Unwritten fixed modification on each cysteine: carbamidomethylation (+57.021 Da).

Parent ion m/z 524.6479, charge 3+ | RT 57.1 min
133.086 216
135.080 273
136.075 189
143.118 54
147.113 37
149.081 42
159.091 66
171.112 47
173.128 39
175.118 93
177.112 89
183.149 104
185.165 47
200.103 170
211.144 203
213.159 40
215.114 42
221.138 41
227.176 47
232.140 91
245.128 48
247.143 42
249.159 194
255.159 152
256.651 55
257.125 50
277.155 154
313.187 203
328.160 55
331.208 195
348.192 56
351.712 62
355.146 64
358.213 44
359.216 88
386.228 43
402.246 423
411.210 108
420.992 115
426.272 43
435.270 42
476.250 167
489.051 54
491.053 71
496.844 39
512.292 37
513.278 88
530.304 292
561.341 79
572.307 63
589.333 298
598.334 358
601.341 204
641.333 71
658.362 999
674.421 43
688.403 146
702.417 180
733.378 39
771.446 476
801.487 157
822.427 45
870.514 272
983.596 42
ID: YIAQIIVLGAQAVGR [99%]
Formula: C72H122N20O19
Theoretical neutral mass: 1570.9195 Da
Intensity explained: 68%
Bond coverage: 13 of 14
Source protein: Mitochondrial import inner membrane translocase subunit Tim16 (blp, Q9VF08)
Location: 4-18
Observed mass: 1570.922 Da
Order taken from the database: Y1-I2
Matched peaks:
136.075 Y immonium
143.118 int LG-28
171.112 int LG
175.118 y1
185.165 int IV-28
200.103 int AQ
213.159 int IV
215.114 y2-17
227.176 int II
232.140 y2
249.159 a2
257.125 int GAQ
277.155 b2
313.187 int IAQ
328.160 int GAQA
331.208 y3
348.192 b3
386.228 y8^2
402.246 y4
426.272 int IAQI
476.250 b4
513.278 y5-17
530.304 y5
561.341 a5
572.307 b5-17
589.333 b5
601.341 y6
641.333 y7-17
658.362 y7
674.421 a6
702.417 b6
771.446 y8
801.487 b7
870.514 y9
983.596 y10

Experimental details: Sample from Drosophila melanogaster. Sample conditions: material: ovary; extract: streptavidin-enriched biotinylated peptides. The digest was prepared with trypsin. Instrument = Orbitrap Eclipse; fragmentation = HCD.